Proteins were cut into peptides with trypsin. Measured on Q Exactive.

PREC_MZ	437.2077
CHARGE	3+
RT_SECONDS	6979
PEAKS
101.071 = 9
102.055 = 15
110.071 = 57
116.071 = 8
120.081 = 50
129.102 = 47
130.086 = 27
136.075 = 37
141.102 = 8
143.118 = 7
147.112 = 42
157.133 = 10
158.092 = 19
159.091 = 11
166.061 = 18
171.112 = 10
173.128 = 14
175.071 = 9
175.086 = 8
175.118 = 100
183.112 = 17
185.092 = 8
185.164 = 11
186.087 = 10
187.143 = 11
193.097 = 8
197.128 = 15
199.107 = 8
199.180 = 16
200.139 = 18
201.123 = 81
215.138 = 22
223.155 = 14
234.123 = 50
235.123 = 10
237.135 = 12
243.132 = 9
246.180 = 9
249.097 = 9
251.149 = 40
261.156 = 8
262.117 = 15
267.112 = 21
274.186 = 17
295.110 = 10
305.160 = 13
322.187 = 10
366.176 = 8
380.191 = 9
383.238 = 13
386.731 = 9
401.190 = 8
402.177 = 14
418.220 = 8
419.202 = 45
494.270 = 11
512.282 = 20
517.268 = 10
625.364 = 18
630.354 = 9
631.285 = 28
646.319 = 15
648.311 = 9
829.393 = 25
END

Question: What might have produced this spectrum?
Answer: M(+15.99)FDSSTLEHVK, probability 99%

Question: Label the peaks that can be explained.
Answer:
  147.112 y1 +K
  246.180 y2 +V
  383.238 y3 +H
  512.282 y4 +E
  625.364 y5 +L
  295.110 b2 +M(+15.99)F
  129.102 y1-H2O
  130.086 y1-NH3
  494.270 y4-H2O
  267.112 a2
  366.176 int EHV
  380.191 int LEH
  102.055 imm(E)
  110.071 imm(H)
  120.081 imm(F)

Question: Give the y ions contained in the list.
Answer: y1, y2, y3, y4 and y5.